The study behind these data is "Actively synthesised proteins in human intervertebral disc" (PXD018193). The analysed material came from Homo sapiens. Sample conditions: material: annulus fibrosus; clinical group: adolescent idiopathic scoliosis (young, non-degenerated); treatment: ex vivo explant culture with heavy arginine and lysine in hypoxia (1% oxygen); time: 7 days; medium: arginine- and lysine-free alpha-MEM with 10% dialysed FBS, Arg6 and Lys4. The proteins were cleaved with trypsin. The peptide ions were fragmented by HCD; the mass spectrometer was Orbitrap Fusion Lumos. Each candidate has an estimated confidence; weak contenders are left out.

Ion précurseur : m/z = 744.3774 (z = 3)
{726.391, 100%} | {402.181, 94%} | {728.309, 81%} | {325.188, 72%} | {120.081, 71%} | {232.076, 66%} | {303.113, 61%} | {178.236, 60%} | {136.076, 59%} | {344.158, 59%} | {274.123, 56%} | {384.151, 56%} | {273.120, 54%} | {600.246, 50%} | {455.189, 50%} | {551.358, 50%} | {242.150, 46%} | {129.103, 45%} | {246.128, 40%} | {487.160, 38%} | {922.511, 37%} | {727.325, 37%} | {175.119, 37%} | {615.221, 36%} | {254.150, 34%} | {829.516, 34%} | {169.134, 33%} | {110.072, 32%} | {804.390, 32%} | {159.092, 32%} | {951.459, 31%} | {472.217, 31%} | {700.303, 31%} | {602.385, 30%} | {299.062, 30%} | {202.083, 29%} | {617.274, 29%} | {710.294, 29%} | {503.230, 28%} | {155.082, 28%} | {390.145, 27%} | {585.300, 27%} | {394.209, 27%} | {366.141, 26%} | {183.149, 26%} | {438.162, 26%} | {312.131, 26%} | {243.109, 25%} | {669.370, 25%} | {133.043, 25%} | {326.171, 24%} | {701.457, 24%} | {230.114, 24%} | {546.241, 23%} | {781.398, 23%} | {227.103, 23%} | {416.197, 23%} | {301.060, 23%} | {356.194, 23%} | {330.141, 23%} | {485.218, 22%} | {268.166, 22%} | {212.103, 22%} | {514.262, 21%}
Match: unknown
Precursor neutral mass: 2230.110 Da